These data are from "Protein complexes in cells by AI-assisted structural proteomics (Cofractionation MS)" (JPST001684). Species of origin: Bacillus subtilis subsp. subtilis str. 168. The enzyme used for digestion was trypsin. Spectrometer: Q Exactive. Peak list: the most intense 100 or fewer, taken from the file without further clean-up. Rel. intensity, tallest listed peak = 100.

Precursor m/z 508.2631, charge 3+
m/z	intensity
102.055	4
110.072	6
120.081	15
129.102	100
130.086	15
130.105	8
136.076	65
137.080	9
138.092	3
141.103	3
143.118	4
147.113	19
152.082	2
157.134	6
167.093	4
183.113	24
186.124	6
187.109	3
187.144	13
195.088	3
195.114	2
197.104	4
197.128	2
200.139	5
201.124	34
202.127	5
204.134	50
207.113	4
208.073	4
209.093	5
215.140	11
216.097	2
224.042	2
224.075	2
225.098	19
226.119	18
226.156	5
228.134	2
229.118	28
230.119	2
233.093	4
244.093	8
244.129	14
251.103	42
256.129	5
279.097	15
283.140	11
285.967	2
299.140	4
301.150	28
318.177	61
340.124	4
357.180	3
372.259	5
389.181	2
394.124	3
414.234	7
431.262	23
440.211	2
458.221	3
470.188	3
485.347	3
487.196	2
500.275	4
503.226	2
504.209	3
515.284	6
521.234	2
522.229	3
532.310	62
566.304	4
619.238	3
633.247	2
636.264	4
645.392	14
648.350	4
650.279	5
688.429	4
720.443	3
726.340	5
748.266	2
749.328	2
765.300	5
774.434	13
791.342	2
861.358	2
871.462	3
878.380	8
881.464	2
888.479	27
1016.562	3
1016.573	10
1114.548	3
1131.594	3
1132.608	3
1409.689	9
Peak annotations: {"147.11": "y1", "204.13": "y2", "318.18": "y3", "431.26": "y4", "532.31": "y5", "645.39": "y6", "774.43": "y7", "888.48": "y8", "1016.57": "y9", "1131.59": "y10", "566.30": "y10^2", "1409.69": "y12", "229.12": "b2", "129.10": "y1-H2O", "130.09": "y1-NH3", "186.12": "y2-H2O", "187.11": "y2-NH3", "301.15": "y3-NH3", "414.23": "y4-NH3", "515.28": "y5-NH3", "500.28": "y9-NH3^2", "861.36": "b7-NH3", "201.12": "a2", "187.14": "internal IT-CO", "197.13": "internal IT-H2O", "200.14": "internal LN-CO", "215.14": "internal IT", "216.10": "internal NE-CO", "228.13": "internal LN", "244.09": "internal NE", "244.13": "internal DK", "251.10": "internal DY-CO", "279.10": "internal DY", "357.18": "internal NEI", "394.12": "internal DYD", "458.22": "internal NEIT", "521.23": "internal YDKN", "102.06": "imm(E)", "136.08": "imm(Y)", "130.11": "y1-H2O isotope", "137.08": "imm(Y) isotope", "202.13": "a2 isotope"}
First choice: IDYDKNEITLNGK
Confidence: almost certain, 99%
PTMs: none
Monoisotopic mass: 1521.7675 Da
Error: -0.0 ppm
Intensity explained: 74%
Protein: Fructose-1,6-bisphosphatase class 3 (fbp, Q45597)
Neutral mass: 1521.767 Da
Order not shown by the fragments: none